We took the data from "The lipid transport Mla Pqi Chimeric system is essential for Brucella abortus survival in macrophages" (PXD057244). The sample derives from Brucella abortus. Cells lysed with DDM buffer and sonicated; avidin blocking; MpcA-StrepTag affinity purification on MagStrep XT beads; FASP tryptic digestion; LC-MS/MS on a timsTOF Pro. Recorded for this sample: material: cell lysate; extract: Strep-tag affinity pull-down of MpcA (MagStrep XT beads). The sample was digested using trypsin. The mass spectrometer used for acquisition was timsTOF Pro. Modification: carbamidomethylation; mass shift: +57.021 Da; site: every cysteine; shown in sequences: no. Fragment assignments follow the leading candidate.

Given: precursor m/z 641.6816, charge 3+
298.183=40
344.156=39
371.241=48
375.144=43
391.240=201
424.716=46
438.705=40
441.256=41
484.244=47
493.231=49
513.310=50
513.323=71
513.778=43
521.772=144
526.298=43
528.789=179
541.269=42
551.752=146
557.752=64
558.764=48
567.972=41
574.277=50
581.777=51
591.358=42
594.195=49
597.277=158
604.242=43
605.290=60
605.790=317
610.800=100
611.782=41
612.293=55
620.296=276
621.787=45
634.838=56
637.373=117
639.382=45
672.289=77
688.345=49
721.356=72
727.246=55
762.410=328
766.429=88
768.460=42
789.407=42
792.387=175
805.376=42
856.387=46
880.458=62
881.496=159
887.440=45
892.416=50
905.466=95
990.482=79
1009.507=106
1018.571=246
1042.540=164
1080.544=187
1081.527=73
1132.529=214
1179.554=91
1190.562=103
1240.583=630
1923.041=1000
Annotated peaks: y6 (574.277), y7 (721.356), y8 (792.387), y9 (905.466), y10 (1042.540), y10^2 (521.772), y15^2 (762.410), b9 (881.496), b9^2 (441.256), b10 (1018.571), b18-NH3^2 (880.458)
Peptide call: AAEKPISLAHIAFTGPDGK
Confidence: probable
Chemical formula: C87H139N23O26
Precursor error: -1.7 ppm
Matched intensity: 21%
Organism: Brucella abortus
Precursor neutral mass: 1922.023 Da
Order not fixed by the main ion series: A1-K4, P5-A9, T14-K19